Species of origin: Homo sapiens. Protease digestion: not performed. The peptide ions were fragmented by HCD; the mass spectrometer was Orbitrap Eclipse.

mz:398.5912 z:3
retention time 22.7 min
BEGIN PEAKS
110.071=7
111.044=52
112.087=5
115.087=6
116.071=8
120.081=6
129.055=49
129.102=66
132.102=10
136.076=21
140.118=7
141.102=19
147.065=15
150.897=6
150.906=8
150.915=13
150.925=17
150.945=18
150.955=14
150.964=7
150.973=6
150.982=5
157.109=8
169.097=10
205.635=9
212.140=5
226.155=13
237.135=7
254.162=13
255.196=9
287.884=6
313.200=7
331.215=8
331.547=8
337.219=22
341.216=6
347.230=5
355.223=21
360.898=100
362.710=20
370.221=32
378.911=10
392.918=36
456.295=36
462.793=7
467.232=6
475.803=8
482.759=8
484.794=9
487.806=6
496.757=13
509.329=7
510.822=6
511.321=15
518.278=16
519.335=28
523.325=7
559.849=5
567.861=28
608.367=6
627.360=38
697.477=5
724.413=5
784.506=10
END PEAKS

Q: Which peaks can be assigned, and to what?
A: 132.102: y1 | 456.295: y4 | 697.477: y6 | 784.506: y7 | 519.335: y9++ | 254.162: b2 | 205.635: b3++ | 313.200: b5++ | 510.822: y9-NH3++ | 237.135: b2-NH3 | 608.367: b5-NH3 | 487.806: b8-NH3++ | 523.325: b9-NH3++ | 392.918: prec-NH3+++ | 112.087: immonium R-NH3

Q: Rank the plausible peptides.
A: RPRSKLPRAL
Conf.: 0.99

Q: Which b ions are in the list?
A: b2, b3 and b5.